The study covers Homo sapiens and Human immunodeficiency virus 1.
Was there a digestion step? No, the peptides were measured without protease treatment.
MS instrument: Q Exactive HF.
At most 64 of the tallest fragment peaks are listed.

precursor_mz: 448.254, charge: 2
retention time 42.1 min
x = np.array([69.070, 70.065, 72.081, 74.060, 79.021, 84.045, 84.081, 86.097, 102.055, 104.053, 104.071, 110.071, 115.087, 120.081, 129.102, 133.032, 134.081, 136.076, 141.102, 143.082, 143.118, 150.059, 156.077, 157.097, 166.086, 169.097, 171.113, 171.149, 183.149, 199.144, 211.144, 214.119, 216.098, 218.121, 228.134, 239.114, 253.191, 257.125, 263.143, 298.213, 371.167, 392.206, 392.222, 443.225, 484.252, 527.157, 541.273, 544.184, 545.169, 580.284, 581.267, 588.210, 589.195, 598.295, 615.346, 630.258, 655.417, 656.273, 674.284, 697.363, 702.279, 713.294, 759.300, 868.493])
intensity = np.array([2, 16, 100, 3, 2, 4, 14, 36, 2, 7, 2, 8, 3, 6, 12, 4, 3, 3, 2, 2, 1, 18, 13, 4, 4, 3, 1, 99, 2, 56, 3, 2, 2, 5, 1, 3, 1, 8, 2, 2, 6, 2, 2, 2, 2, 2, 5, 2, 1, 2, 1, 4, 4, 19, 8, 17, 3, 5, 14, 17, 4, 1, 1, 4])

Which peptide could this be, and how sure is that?
VVVGGLNTH (confidence 0.99)

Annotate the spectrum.
ion	m/z
y(1)	156.077
y(2)	257.125
y(3)	371.167
y(4)	484.252
y(5)	541.273
y(6)	598.295
y(7)	697.363
b(2)	199.144
b(3)	298.213
y(2)-18	239.114
y(6)-18	580.284
y(6)-17	581.267
a(2)	171.149
VG-28 internal	129.102
GL-28 internal	143.118
VG internal	157.097
GL internal	171.113
VGG internal	214.119
NT internal	216.098
LN internal	228.134
immonium V	72.081
immonium T	74.060
immonium L/I	86.097
immonium H	110.071

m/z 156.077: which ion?
m/z 156.077 corresponds to y(1), i.e. the last residue (H), charge 1+.

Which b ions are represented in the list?
b2 and b3.

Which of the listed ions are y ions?
y1, y2, y3, y4, y5, y6 and y7.

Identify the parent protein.
Large ribosomal subunit protein uL24m (MRPL24, Q96A35, Homo sapiens), residues 86 to 94.